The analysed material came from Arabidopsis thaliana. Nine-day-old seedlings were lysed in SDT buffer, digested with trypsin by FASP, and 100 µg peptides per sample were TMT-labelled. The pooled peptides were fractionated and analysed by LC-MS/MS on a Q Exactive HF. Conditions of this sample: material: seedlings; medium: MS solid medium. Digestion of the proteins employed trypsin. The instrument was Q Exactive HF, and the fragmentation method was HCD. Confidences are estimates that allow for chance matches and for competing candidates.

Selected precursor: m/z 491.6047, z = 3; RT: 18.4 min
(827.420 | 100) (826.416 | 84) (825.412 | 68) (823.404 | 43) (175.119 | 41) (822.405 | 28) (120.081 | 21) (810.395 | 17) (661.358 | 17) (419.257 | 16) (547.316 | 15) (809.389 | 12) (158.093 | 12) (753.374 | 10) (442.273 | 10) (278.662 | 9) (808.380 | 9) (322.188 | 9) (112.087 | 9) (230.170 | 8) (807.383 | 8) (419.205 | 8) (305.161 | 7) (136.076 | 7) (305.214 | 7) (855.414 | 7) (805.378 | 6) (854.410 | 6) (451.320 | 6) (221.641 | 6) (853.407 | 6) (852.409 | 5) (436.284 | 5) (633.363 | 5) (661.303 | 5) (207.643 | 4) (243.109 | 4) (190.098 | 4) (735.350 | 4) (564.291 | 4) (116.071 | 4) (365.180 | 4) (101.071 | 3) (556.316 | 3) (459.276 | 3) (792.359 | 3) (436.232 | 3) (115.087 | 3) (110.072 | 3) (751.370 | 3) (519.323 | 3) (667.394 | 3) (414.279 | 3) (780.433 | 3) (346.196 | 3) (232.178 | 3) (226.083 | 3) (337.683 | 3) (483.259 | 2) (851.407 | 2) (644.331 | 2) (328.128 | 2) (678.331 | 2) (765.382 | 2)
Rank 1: [+304.2071]-HNYSSEK[+304.2071]
Reliability: 65%
Other possibilities: none of these, probability 35%
Precursor neutral mass: 1471.792 Da
Ion assignments:
(827.420 | 100)[?] (826.416 | 84)[?] (825.412 | 68)[?] (823.404 | 43)[?] (175.119 | 41)[?] (822.405 | 28)[?] (120.081 | 21)[?] (810.395 | 17)[?] (661.358 | 17)[?] (419.257 | 16)[?] (547.316 | 15)[?] (809.389 | 12)[?] (158.093 | 12)[?] (753.374 | 10)[?] (442.273 | 10)[b1] (278.662 | 9)[b2^2] (808.380 | 9)[?] (322.188 | 9)[?] (112.087 | 9)[?] (230.170 | 8)[?] (807.383 | 8)[?] (419.205 | 8)[?] (305.161 | 7)[?] (136.076 | 7)[Imm-Y] (305.214 | 7)[whole tag] (855.414 | 7)[?] (805.378 | 6)[?] (854.410 | 6)[?] (451.320 | 6)[y1] (221.641 | 6)[b1^2] (853.407 | 6)[?] (852.409 | 5)[?] (436.284 | 5)[?] (633.363 | 5)[?] (661.303 | 5)[?] (207.643 | 4)[?] (243.109 | 4)[?] (190.098 | 4)[?] (735.350 | 4)[?] (564.291 | 4)[?] (116.071 | 4)[?] (365.180 | 4)[?] (101.071 | 3)[?] (556.316 | 3)[b2] (459.276 | 3)[?] (792.359 | 3)[?] (436.232 | 3)[?] (115.087 | 3)[?] (110.072 | 3)[Imm-H] (751.370 | 3)[?] (519.323 | 3)[?] (667.394 | 3)[y3] (414.279 | 3)[a1] (780.433 | 3)[?] (346.196 | 3)[?] (232.178 | 3)[?] (226.083 | 3)[?] (337.683 | 3)[?] (483.259 | 2)[?] (851.407 | 2)[?] (644.331 | 2)[?] (328.128 | 2)[?] (678.331 | 2)[?] (765.382 | 2)[?]